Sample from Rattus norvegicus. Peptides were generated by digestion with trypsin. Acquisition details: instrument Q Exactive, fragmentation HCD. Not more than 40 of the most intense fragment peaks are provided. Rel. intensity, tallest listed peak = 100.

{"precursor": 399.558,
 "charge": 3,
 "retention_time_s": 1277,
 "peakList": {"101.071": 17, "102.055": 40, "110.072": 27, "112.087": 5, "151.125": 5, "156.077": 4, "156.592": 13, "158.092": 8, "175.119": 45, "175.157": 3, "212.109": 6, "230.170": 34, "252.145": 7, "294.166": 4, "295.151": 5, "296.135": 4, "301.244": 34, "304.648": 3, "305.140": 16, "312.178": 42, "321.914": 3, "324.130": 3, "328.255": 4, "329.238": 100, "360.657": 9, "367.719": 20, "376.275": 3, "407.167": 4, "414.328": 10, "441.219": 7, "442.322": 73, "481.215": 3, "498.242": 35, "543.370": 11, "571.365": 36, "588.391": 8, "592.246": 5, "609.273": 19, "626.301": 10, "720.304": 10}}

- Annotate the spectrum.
  175.119 [y1 +R], 312.178 [y2 +H], 156.592 [y2^2], 441.219 [y3 +E], 498.242 [y4 +G], 626.301 [y5 +Q], 329.238 [b1 +(tmt)-V], 442.322 [b2 +L], 571.365 [b3 +E], 158.092 [y1-17], 294.166 [y2-18], 295.151 [y2-17], 212.109 [y3-18^2], 481.215 [y4-17], 609.273 [y5-17], 304.648 [y5-18^2], 305.140 [y5-17^2], 301.244 [a1], 414.328 [a2], 543.370 [a3], 324.130 [GEH internal], 101.071 [Q immonium], 102.055 [E immonium], 110.072 [H immonium], 112.087 [R-17 immonium], 230.170 [intact tag]

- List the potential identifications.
  (tmt)-VLEQGEHR - 99%

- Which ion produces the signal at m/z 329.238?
  The peak at m/z 329.238 is assigned to b1, which represents the first residue (V), charge 1+.

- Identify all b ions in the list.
  b1, b2 and b3.

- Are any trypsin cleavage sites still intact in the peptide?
  The peptide contains none.

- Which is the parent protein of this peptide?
  3-hydroxyanthranilate 3,4-dioxygenase (Haao, P46953), residues 66 to 73.